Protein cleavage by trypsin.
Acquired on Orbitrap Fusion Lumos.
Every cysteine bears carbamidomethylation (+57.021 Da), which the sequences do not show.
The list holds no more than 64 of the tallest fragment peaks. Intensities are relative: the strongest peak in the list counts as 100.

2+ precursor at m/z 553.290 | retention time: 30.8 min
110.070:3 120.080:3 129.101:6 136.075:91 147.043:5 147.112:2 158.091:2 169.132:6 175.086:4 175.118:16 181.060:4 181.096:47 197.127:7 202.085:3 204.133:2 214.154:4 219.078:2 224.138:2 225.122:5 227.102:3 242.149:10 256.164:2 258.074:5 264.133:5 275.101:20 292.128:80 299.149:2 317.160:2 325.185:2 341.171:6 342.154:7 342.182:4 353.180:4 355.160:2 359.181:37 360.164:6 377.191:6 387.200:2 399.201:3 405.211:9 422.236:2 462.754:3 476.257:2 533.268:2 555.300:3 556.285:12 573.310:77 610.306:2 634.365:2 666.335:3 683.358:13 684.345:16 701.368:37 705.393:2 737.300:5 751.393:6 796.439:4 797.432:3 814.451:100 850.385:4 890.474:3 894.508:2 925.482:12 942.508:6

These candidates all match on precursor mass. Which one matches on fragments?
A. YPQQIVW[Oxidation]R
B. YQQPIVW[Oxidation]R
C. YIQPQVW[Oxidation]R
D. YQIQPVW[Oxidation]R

Result: D, YQIQPVW[Oxidation]R. Matched b and y ions: 4 for A, 6 for B, 6 for C and 10 for D.

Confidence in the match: 0.90
Peaks accounted for:
136.075,Y immonium
158.091,y1-NH3
169.132,internal PV-CO
175.118,y1
197.127,internal PV
214.154,internal QI-CO
242.149,internal QI
264.133,a2
275.101,b2-NH3
292.128,b2
325.185,internal QPV
359.181,y2-H2O
360.164,y2-NH3
377.191,y2
387.200,b3-H2O
399.201,internal PVW[Oxidation]
405.211,b3
476.257,y3
533.268,b4
555.300,y4-H2O
556.285,y4-NH3
573.310,y4
684.345,y5-NH3
701.368,y5
797.432,y6-NH3
814.451,y6
925.482,y7-NH3
942.508,y7